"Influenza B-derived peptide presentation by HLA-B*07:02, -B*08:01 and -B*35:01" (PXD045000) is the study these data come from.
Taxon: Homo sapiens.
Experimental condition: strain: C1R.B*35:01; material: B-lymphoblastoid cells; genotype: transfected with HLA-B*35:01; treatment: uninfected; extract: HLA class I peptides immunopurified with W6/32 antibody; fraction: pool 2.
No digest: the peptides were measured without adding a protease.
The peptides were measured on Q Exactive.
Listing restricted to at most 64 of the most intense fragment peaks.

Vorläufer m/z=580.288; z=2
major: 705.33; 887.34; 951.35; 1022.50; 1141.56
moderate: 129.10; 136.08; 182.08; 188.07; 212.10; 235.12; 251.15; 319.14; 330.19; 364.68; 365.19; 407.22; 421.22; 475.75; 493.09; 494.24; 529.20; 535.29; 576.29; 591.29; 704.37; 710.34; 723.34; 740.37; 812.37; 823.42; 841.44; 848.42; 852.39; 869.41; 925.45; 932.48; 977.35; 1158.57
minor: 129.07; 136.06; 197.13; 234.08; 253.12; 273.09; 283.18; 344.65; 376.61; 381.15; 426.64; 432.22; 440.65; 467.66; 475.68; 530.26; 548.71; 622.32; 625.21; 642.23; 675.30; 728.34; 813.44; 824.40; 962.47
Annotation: 136.08 is imm. Y, 182.08 is y1, 235.12 is b2, 319.14 is y2, 330.19 is b3-H2O, 364.68 is b6++, 381.15 is internal HQD, 421.22 is b7++, 432.22 is y3, 494.24 is internal LHQD, 591.29 is internal PLHQD, 675.30 is y5, 704.37 is internal PLHQDL, 710.34 is b6-H2O, 728.34 is b6, 812.37 is y6, 813.44 is a7, 823.42 is b7-H2O, 824.40 is b7-NH3, 841.44 is b7, 925.45 is y7, 1022.50 is y8
Proposed peptide: HPLHQDLHY
ID confidence: firm
Other contenders: none close
PTMs: none
Molecular formula: C53H74N16O14
Bond coverage: 7 of 8
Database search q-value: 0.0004
Protein match: Phytanoyl-CoA dioxygenase, peroxisomal (PHYH, O14832)
Protein's organism: Homo sapiens